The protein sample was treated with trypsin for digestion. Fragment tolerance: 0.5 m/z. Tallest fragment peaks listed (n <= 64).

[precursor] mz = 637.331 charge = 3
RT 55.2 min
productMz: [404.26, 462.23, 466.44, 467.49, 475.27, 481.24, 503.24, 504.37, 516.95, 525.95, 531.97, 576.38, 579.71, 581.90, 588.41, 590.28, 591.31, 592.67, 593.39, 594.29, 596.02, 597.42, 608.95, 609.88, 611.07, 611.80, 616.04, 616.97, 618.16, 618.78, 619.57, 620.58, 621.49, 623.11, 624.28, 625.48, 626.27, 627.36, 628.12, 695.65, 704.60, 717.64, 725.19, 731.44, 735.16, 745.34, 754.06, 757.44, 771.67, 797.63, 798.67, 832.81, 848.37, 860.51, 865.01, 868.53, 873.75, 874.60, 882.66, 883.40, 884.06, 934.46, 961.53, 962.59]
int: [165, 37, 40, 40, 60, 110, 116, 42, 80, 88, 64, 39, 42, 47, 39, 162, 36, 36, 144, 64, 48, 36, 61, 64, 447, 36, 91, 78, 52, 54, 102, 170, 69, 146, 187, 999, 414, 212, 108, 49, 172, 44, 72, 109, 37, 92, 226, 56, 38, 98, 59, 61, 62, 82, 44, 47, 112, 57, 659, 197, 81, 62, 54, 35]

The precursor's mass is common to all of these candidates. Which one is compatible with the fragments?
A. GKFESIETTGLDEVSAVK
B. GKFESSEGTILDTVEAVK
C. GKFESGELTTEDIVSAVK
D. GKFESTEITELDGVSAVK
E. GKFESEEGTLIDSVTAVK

C, GKFESGELTTEDIVSAVK. Counting the matched b and y ions gives 12 for A, 6 for B, 21 for C, 10 for D and 9 for E.

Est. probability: 0.99
Fragment assignments:
* 882.66 = b_17^2
* 754.06 = b_14^2
* 704.60 = b_13^2
* 404.26 = y_4
* 590.28 = b_11^2
* 503.24 = y_5
* 481.24 = y_9^2
* 731.44 = y_7
* 797.63 = b_15^2
* 525.95 = b_10^2
* 860.51 = y_8
* 516.95 = b_10-H2O^2
* 848.37 = b_8
* 475.27 = b_9^2
* 961.53 = y_9
* 504.37 = y_5 13C
* 462.23 = b_4
* 962.59 = y_9 13C